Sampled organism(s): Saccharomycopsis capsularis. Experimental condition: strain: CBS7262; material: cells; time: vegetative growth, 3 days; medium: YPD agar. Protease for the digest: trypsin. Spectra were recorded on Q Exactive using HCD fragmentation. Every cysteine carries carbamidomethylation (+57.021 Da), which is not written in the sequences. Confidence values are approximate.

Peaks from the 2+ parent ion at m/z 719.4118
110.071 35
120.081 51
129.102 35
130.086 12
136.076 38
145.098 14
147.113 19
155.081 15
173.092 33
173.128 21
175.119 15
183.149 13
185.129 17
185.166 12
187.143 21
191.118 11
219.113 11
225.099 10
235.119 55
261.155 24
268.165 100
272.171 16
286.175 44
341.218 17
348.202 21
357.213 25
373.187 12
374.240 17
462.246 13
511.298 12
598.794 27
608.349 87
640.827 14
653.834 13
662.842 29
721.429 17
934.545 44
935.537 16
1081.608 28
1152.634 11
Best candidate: ATIAFGGVLPHINK
Confidence in the match: 99%
Modified residues: none
Elemental formula: C67H108N18O17
Calculated mass: 1436.8140 Da
Precursor error: -3.4 ppm
Backbone bonds with an ion: 10 of 13
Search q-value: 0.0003
Observed mass: 1436.809 Da
Assigned peaks:
m/z 147.113: y1
m/z 261.155: y2
m/z 374.240: y3
m/z 511.298: y4
m/z 608.349: y5
m/z 721.429: y6
m/z 934.545: y9
m/z 1081.608: y10
m/z 1152.634: y11
m/z 173.092: b2
m/z 286.175: b3
m/z 357.213: b4
m/z 129.102: y1-18
m/z 130.086: y1-17
m/z 155.081: b2-18
m/z 268.165: b3-18
m/z 145.098: a2
m/z 185.129: internal-IA
m/z 191.118: internal-AF-28
m/z 219.113: internal-AF
m/z 235.119: internal-PH
m/z 348.202: internal-LPH
m/z 462.246: internal-PHIN
m/z 110.071: H immonium
m/z 120.081: F immonium